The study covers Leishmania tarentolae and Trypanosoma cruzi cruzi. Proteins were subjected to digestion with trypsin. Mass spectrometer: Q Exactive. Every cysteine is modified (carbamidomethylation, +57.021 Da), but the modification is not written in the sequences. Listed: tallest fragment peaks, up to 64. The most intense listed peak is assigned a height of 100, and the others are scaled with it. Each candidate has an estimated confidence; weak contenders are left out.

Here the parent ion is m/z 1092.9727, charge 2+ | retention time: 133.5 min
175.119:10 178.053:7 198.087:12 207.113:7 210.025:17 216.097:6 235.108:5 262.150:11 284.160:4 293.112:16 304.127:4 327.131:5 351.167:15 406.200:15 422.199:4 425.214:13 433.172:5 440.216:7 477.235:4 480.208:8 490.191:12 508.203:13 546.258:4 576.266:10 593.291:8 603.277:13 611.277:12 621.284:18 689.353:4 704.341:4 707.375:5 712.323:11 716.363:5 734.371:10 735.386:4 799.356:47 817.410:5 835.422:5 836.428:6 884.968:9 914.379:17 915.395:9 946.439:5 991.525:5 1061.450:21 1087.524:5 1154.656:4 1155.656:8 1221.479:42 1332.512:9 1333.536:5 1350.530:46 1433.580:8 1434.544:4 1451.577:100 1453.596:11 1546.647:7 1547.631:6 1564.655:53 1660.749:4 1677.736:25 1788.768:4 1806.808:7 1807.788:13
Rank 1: GSAYELLTECFDSTGEYSR (99%)
Mods: only the fixed ones | Formula: C93H137N23O36S | Calculated monoisotopic mass: 2183.9317 Da | Mass error: -0.4 ppm | Intensity explained: 73% | Observed mass: 2183.931 Da | Order not shown by the fragments: G1-A3, Y4-E5, G15-E16
Fragment matches: {"175.12": "y1", "262.15": "y2", "425.21": "y3", "611.28": "y5", "712.32": "y6", "799.36": "y7", "914.38": "y8", "1061.45": "y9", "1221.48": "y10", "1350.53": "y11", "1451.58": "y12", "1564.66": "y13", "1677.74": "y14", "216.10": "b3", "508.20": "b5", "621.28": "b6", "734.37": "b7", "835.42": "b8", "1332.51": "y11-H2O", "1434.54": "y12-NH3", "1546.65": "y13-H2O", "1547.63": "y13-NH3", "1788.77": "y15-H2O", "198.09": "b3-H2O", "490.19": "b5-H2O", "603.28": "b6-H2O", "716.36": "b7-H2O", "817.41": "b8-H2O", "480.21": "a5", "593.29": "a6", "207.11": "internal AY-CO", "235.11": "internal AY", "293.11": "internal YE", "477.24": "internal AYEL"}